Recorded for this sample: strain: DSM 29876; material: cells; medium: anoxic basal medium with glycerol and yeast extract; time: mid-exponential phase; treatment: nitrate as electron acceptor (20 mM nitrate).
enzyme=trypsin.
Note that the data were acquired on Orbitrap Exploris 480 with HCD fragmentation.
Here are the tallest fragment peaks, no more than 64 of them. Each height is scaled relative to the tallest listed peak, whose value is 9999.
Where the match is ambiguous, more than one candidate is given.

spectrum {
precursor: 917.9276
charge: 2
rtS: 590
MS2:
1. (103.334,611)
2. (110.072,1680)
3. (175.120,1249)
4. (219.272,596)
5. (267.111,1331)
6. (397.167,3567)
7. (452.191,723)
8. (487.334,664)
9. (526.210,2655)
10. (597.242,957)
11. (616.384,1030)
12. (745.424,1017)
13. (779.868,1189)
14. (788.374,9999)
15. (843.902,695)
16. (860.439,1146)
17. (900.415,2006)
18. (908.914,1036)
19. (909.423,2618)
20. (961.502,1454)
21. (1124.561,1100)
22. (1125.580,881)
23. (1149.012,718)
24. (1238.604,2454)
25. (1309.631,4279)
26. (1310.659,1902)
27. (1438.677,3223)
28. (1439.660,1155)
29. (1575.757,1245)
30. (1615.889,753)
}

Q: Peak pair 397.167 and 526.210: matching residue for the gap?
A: The interval measures 129.043 and matches glutamate (E), residue mass 129.043.

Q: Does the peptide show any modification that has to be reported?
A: Modifications to report: none.

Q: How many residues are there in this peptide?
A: The peptide has 15 residues.

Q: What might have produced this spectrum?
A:
  MQHEANYTDEELAKR 0.99

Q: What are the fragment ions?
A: 110.072 is H immonium; 175.120 is y1+; 267.111 is internal HE; 397.167 is b3+; 452.191 is internal HEAN; 487.334 is y4+; 526.210 is b4+; 597.242 is b5+; 616.384 is y5+; 745.424 is y6+; 779.868 is y13-NH3++; 788.374 is y13++; 843.902 is y14-NH3++; 860.439 is y7+; 908.914 is p-H2O++; 909.423 is p-NH3++; 961.502 is y8+; 1124.561 is y9+; 1238.604 is y10+; 1309.631 is y11+; 1438.677 is y12+; 1575.757 is y13+

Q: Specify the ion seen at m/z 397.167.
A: The peak at m/z 397.167 is the ion b3+, which here means the first 3 residues (MQH), charge 1+.

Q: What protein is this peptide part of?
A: Formate--tetrahydrofolate ligase (fhs, A0A8S0VVP6), residues 156 to 170.

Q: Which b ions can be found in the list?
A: b3, b4 and b5.

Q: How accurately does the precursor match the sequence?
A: The m/z should be 917.9231 in theory, so the error is +4.9 ppm.